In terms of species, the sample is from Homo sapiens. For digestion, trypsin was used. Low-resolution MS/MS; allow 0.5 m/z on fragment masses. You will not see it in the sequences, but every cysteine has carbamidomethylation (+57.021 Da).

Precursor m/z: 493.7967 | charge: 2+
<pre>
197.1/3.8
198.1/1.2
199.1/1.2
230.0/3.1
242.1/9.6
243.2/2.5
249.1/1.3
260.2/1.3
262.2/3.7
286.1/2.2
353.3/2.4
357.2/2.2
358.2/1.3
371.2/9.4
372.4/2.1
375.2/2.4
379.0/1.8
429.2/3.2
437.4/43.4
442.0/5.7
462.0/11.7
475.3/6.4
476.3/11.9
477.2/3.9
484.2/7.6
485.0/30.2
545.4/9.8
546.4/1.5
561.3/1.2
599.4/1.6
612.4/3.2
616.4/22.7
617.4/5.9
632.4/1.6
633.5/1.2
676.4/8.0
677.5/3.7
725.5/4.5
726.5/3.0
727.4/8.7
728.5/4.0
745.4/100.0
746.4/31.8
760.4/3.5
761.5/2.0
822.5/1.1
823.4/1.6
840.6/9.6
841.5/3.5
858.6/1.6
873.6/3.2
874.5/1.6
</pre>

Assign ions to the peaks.
242.1,b2+
262.2,y2+
353.3,b3-H2O+
357.2,y3-H2O+
371.2,b3+
372.4,b3+ isotope
375.2,y3+
437.4,y8++
485.0,prec-H2O++
545.4,y5+
546.4,y5+ isotope
612.4,b6+
616.4,y6+
617.4,y6+ isotope
725.5,b7+
727.4,y7-H2O+
745.4,y7+
746.4,y7+ isotope
840.6,b8+
841.5,b8+ isotope
873.6,y8+
874.5,y8+ isotope

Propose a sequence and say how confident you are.
IKEAGLIDK
ID confidence: 99%

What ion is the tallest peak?
It is y7+ at m/z 745.4: the last 7 residues (EAGLIDK), charge 1+.

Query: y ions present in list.
y2, y3, y5, y6, y7 and y8.

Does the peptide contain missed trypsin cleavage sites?
Missed sites: 1, after K2.

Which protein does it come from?
Histone acetyltransferase KAT2B (KAT2B, Q92831), residues 824 to 832.